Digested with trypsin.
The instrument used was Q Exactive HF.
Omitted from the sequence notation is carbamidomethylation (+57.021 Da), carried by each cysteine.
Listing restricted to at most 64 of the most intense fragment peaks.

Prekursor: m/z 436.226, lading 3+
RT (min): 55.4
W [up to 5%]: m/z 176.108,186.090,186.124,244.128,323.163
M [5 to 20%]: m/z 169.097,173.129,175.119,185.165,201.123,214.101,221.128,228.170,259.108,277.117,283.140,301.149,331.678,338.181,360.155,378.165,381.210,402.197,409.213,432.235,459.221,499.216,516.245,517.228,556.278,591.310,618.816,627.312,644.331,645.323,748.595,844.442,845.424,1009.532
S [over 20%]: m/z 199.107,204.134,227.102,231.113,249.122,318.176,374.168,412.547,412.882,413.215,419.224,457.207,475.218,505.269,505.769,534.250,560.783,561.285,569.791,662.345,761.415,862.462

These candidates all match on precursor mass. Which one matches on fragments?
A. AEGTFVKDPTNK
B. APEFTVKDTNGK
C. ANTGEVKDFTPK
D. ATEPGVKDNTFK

B, peptide APEFTVKDTNGK. Matched ions (b and y): 0 for A, 14 for B, 2 for C and 0 for D.

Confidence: 99%
Annotation: {"b(2)": 169.097, "internal TV-CO": 173.129, "y(2)-H2O": 186.124, "internal PE-CO": 199.107, "internal TV": 201.123, "y(2)": 204.134, "internal FT-CO": 221.128, "internal PE": 227.102, "internal VK": 228.170, "internal FT-H2O": 231.113, "internal KD": 244.128, "internal FT": 249.122, "internal EF-H2O": 259.108, "internal EF": 277.117, "y(3)-NH3": 301.149, "y(3)": 318.176, "y(6)-NH3²⁺": 323.163, "y(6)²⁺": 331.678, "internal EFT-H2O": 360.155, "internal PEF": 374.168, "internal EFT": 378.165, "y(7)²⁺": 381.210, "y(4)-NH3": 402.197, "y(11)³⁺": 412.547, "y(11)³⁺+i": 412.882, "y(11)³⁺+2i": 413.215, "y(4)": 419.224, "internal KDTN": 459.221, "internal PEFT": 475.218, "y(9)²⁺": 505.269, "y(9)²⁺+i": 505.769, "y(5)-H2O": 516.245, "y(5)-NH3": 517.228, "y(5)": 534.250, "y(10)-H2O²⁺": 560.783, "y(10)-H2O²⁺+i": 561.285, "y(10)²⁺": 569.791, "b(6)-H2O": 627.312, "y(6)-H2O": 644.331, "b(6)": 645.323, "y(6)": 662.345, "y(7)": 761.415, "y(8)": 862.462, "y(9)": 1009.532}